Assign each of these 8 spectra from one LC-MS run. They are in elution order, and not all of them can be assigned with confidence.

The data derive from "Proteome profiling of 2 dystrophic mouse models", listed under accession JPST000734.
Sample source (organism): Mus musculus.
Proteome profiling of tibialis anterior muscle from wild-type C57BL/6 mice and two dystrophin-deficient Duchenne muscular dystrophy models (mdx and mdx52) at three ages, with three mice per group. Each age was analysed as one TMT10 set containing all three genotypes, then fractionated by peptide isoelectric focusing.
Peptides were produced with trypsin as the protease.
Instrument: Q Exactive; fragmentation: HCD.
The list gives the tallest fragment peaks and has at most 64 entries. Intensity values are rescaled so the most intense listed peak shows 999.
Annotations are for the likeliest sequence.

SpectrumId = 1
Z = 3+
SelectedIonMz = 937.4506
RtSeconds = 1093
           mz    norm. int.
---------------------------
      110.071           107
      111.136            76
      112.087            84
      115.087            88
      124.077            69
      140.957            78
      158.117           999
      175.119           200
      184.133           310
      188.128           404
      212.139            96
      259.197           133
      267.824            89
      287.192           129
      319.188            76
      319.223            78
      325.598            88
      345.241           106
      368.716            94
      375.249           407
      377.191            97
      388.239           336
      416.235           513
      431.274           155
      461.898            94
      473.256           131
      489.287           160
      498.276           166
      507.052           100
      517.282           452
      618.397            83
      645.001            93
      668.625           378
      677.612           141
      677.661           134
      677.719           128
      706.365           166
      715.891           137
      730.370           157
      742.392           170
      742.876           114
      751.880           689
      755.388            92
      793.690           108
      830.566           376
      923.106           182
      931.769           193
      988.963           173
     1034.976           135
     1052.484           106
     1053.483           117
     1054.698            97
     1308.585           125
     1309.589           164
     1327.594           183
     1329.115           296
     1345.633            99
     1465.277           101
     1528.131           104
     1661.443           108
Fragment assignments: 175.12 y1, 706.37 y5, 1308.59 y10, 1034.98 y17^2+, 287.19 b1, 416.24 b2, 517.28 b3, 742.39 b5, 498.28 b7^2+, 751.88 b12^2+, 742.88 b12-H2O^2+, 259.20 a1, 388.24 a2, 489.29 a3, 931.77 p-NH3^3+, 110.07 immonium H, 112.09 immonium R-NH3, 1309.59 y10 13C
Peptide call: (+229.16)-GETPQPRPGHTDQESEEQQQFR
ID confidence: 0.90
PTMs: a TMT 6/10/11-plex tag on the N-terminus
Monoisotopic mass: 2809.3219 Da
Intensity explained: 36%

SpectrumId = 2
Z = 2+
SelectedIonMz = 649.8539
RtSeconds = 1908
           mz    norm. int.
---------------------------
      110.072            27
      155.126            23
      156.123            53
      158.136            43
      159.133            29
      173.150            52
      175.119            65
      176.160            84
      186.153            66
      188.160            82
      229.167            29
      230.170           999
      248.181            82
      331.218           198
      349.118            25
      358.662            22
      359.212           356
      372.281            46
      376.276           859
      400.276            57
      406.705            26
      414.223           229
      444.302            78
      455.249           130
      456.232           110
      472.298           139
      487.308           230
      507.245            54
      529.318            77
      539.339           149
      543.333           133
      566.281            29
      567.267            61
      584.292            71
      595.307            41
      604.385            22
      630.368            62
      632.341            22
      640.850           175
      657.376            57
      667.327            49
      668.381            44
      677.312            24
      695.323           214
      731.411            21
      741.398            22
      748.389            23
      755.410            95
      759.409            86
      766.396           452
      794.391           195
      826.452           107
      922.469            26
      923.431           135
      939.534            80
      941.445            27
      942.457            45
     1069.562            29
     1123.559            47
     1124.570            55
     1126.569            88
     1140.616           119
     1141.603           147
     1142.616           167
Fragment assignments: 376.28 y1, 604.39 y3, 400.28 b2, 567.27 b3, 695.32 b4, 794.39 b5, 923.43 b6, 487.31 y2-H2O, 677.31 b4-H2O, 372.28 a2, 667.33 a4, 766.40 a5, 640.85 p-H2O^2+, 230.17 cleaved tag
Peptide call: (+229.16)-GLEQVEK(+229.16) and a calcium ion in place of two protons (+37.947 Da), position not fixed by the fragments
ID confidence: 0.90

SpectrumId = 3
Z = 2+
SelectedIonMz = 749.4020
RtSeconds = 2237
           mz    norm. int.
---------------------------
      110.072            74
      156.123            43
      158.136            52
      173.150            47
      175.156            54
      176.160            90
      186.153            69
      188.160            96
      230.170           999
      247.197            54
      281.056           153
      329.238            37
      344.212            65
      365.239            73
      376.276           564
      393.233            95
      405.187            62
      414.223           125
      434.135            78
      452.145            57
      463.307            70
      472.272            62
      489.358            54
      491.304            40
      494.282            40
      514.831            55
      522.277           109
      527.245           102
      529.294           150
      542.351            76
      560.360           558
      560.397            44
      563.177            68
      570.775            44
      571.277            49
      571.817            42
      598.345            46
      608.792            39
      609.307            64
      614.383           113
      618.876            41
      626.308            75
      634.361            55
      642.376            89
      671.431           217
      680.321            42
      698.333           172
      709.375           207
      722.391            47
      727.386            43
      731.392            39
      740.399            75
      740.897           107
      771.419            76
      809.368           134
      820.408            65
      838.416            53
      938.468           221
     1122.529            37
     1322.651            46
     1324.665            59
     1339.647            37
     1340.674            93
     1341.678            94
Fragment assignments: 376.28 y1, 489.36 y2, 560.40 y3, 344.21 b1, 472.27 b2, 529.29 b3, 642.38 b4, 809.37 b5, 1122.53 b8, 671.43 y4-H2O, 838.42 y5-H2O, 614.38 a4, 740.40 p-H2O^2+, 740.90 p-NH3^2+, 230.17 cleaved tag
Peptide call: (+229.16)-NQGIEEALK(+229.16), carrying a calcium ion in place of two protons (+37.947 Da) at an undetermined site
ID confidence: 0.90

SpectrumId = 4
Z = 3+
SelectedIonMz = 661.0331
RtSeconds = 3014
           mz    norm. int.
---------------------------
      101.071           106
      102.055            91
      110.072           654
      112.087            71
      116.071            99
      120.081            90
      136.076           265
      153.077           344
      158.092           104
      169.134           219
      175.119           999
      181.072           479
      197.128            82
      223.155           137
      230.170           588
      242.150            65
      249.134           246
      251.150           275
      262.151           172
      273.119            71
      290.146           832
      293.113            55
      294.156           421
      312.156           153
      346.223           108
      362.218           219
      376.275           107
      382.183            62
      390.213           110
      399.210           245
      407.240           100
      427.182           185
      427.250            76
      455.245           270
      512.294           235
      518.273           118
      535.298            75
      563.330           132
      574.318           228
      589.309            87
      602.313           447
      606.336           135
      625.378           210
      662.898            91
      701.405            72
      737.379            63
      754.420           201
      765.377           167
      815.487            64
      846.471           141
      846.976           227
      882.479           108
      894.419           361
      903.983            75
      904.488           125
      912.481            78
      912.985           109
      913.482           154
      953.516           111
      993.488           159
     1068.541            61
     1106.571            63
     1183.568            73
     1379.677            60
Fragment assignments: 175.12 y1, 290.15 y2, 455.25 b3, 602.31 b4, 765.38 b5, 894.42 b6, 993.49 b7, 1106.57 b8, 846.47 b11^2+, 903.98 b12^2+, 158.09 y1-NH3, 273.12 y2-NH3, 427.25 a3, 574.32 a4, 737.38 a5, 701.41 internal LK(+229.16)DD, 102.06 immonium E, 112.09 immonium R-NH3, 120.08 immonium F, 136.08 immonium Y, 230.17 cleaved tag, 846.98 b11^2+ 13C, 904.49 b12^2+ 13C
Peptide call: (+229.16)-D(-18.01)AGFYEVILK(+229.16)DDR
ID confidence: 0.85
PTMs: a TMT 6/10/11-plex tag on the N-terminus, dehydration on D1 and a TMT 6/10/11-plex tag on K10
Monoisotopic mass: 1980.0722 Da
Intensity explained: 45%

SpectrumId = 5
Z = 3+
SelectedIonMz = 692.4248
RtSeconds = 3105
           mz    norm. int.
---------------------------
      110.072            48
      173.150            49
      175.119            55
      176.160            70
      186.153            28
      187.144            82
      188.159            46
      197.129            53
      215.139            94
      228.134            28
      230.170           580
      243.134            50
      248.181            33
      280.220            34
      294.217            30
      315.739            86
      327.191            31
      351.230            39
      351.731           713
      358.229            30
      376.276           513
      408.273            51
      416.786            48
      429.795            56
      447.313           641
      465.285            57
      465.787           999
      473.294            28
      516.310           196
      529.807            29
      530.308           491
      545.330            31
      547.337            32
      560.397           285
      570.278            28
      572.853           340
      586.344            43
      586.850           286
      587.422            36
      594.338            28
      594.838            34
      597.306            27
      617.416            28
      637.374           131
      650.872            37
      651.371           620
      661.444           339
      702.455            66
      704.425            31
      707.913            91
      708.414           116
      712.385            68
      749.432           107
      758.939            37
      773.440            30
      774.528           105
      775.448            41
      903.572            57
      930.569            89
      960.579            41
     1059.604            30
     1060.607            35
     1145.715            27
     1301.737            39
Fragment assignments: no ion series assigned
Peptide call: no confident match

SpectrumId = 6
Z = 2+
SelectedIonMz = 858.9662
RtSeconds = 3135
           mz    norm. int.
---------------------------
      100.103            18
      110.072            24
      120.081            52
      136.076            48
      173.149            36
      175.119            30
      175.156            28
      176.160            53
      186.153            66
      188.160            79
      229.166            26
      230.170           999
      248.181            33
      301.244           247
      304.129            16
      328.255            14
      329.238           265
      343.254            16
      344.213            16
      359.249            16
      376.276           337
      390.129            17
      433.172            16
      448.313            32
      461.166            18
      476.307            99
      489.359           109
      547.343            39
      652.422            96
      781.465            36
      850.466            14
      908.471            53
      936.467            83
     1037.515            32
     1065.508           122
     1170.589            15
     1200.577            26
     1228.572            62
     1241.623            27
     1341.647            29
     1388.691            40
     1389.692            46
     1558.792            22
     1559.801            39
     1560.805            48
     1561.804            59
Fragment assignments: 376.28 y1, 489.36 y2, 652.42 y3, 781.47 y4, 1170.59 y7, 1241.62 y8, 1388.69 y9, 329.24 b1, 476.31 b2, 547.34 b3, 936.47 b6, 1065.51 b7, 1228.57 b8, 1341.65 b9, 359.25 y1-NH3, 301.24 a1, 448.31 a2, 908.47 a6, 1037.52 a7, 1200.58 a8, 390.13 internal D(-18.01)YE, 461.17 internal AD(-18.01)YE, 120.08 immonium F, 136.08 immonium Y, 230.17 cleaved tag, 1389.69 y9 13C
Peptide call: (+229.16)-VFAD(-18.01)YEEYIK(+229.16)
ID confidence: 0.75
Other contenders: (+229.16)-VFADYE(-18.01)EYIK(+229.16) (prob. 0.10)
The peaks do not settle the modification site.

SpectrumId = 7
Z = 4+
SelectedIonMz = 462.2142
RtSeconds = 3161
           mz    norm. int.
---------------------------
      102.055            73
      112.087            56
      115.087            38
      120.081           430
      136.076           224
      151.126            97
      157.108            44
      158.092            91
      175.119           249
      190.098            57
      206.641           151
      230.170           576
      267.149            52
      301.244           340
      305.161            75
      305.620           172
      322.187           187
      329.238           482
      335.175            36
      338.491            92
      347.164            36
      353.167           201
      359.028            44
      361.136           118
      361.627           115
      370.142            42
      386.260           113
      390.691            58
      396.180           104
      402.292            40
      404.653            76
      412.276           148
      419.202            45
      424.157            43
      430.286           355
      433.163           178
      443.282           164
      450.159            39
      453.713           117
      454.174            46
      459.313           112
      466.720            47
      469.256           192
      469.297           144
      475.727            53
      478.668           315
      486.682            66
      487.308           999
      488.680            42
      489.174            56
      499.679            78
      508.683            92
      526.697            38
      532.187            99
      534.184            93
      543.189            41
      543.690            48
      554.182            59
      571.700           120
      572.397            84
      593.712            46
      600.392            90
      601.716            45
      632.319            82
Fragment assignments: 175.12 y1, 322.19 y2, 469.26 y3, 632.32 y4, 508.68 y7^2+, 329.24 b1, 430.29 b2, 487.31 b3, 600.39 b4, 157.11 y1-H2O, 158.09 y1-NH3, 305.16 y2-NH3, 499.68 y7-H2O^2+, 412.28 b2-H2O, 469.30 b3-H2O, 301.24 a1, 402.29 a2, 459.31 a3, 572.40 a4, 102.06 immonium E, 112.09 immonium R-NH3, 120.08 immonium F, 136.08 immonium Y, 230.17 cleaved tag
Peptide call: (+229.16)-VTGLTEGC(+57.02)EYFFR, carrying a calcium ion in place of two protons (+37.947 Da) at an undetermined site
ID confidence: 0.90

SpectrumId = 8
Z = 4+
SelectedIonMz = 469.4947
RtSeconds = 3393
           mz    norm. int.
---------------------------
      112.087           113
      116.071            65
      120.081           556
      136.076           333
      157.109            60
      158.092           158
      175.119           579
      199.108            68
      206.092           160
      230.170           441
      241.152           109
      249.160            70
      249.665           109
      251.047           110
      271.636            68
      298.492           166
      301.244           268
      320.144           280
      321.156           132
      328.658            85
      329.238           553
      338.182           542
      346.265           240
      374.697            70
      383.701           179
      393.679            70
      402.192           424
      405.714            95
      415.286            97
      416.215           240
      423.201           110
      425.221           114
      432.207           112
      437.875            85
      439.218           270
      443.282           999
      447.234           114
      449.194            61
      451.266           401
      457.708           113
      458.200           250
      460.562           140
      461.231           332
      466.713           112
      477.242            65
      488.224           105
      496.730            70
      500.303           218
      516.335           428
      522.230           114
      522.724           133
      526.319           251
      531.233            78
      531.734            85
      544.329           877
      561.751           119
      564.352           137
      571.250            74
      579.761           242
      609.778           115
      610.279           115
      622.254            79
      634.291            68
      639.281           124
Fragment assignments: 175.12 y1, 338.18 y2, 451.27 y3, 564.35 y4, 496.73 y7^2+, 609.78 y9^2+, 329.24 b1, 443.28 b2, 544.33 b3, 157.11 y1-H2O, 158.09 y1-NH3, 321.16 y2-NH3, 526.32 b3-H2O, 301.24 a1, 415.29 a2, 516.34 a3, 112.09 immonium R-NH3, 120.08 immonium F, 136.08 immonium Y, 230.17 cleaved tag, 610.28 y9^2+ 13C
Peptide call: (+229.16)-VNTLPEEFNLLYR plus a calcium ion in place of two protons (+37.947 Da), site not determined
ID confidence: 0.90